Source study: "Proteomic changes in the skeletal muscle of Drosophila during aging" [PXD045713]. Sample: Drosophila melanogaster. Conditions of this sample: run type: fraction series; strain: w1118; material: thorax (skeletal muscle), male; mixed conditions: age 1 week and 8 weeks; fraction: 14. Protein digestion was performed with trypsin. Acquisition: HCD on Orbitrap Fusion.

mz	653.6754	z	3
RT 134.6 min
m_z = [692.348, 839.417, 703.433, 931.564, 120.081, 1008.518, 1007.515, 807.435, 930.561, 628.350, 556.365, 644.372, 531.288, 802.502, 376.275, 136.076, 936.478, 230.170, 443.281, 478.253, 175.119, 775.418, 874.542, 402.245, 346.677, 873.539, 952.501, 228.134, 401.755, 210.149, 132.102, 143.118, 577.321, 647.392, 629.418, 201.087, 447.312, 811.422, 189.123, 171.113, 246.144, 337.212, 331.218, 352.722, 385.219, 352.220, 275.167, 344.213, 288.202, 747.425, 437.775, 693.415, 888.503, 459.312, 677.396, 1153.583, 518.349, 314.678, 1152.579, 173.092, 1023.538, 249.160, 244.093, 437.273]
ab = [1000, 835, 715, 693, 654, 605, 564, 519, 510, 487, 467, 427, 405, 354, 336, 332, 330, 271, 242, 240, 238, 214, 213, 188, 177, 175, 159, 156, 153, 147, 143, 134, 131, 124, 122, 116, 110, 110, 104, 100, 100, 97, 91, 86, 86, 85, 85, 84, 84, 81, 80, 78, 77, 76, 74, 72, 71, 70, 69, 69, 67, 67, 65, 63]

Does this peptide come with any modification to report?
Yes. To report: a TMT 6/10/11-plex tag on the N-terminus and oxidation on M2.

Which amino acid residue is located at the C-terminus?
R, that is, arginine.

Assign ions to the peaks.
175.119  y_1 +R
288.202  y_2 +I
402.245  y_3 +N
531.288  y_4 +E
644.372  y_5 +L
807.435  y_6 +Y
936.478  y_7 +E
1007.515  y_8 +A
331.218  b_1 +[+229.1629]-T
478.253  b_2 +M[+15.9949]
577.321  b_3 +V
692.348  b_4 +D
839.417  b_5 +F
952.501  b_6 +I
1023.538  b_7 +A
1152.579  b_8 +E
385.219  y_3-NH3
628.350  b_4-CH4SO
775.418  b_5-CH4SO
888.503  b_6-CH4SO
811.422  a_5
173.092  internal AE-CO
201.087  internal AE
228.134  internal NI
244.093  internal EN
120.081  imm(F)
136.076  imm(Y)
230.170  whole tag
1008.518  y_8 iso1
1153.583  b_8 iso1

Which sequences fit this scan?
[+229.1629]-TM[+15.9949]VDFIAEYLENIR (prob. 99%)

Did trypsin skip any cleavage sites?
The peptide contains none.

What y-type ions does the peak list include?
y1, y2, y3, y4, y5, y6, y7 and y8.